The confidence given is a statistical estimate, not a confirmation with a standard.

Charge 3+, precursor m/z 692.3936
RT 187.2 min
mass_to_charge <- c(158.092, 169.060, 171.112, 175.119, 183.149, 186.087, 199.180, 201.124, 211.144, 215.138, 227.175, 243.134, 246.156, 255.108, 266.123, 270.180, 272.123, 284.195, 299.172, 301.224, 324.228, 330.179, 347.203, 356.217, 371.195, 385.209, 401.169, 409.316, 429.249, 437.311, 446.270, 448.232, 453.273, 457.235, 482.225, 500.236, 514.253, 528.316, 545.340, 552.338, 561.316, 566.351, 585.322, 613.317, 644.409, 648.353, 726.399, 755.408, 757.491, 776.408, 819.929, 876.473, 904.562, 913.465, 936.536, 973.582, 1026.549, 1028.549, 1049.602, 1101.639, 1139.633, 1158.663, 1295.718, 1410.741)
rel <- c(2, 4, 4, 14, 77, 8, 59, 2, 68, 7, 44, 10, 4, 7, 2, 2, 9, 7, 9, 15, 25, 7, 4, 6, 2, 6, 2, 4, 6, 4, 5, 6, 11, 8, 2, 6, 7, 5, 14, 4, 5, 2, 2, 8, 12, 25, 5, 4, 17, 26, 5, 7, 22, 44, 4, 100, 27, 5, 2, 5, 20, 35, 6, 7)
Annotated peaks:
175.119 → y1
246.156 → y2
448.232 → y4
561.316 → y5
648.353 → y6
776.408 → y7
913.465 → y8
457.235 → y8²⁺
1026.549 → y9
1139.633 → y10
1295.718 → y12
1410.741 → y13
755.408 → y14²⁺
819.929 → y15²⁺
876.473 → y16²⁺
211.144 → b2
324.228 → b3
437.311 → b4
566.351 → b5
936.536 → b9
158.092 → y1-NH3
183.149 → a2
409.316 → a4
199.180 → int(IL-CO)
201.124 → int(SL)
215.138 → int(LE-CO)
227.175 → int(IL)
243.134 → int(LE)
266.123 → int(HQ)
270.180 → int(GVI)
272.123 → int(VDG)
356.217 → int(ILE)
385.209 → int(DGVI)
453.273 → int(PILE)
552.338 → int(PILEV)
Interpretation: LPILEVDGVIIHQSLAMAR
Reliability: high, 99%
PTMs: none; Elemental formula: C93H159N25O26S; Monoisotopic mass: 2074.1609 Da; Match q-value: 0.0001; Protein match: Hematopoietic prostaglandin D synthase (HPGDS, H0YY59); Location: 96-114; Species: Taeniopygia guttata; Residues the ladder does not order: L1-P2, G8-V9, A16-M17

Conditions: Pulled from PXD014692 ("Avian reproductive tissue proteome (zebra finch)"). This one is from Taeniopygia guttata. Sample details: run type: fraction series; extract: RIPA buffer protein extract, SDS-PAGE in-gel tryptic digest. Proteolytic enzyme: trypsin. Peptides were fragmented with HCD and the spectra were recorded on Q Exactive.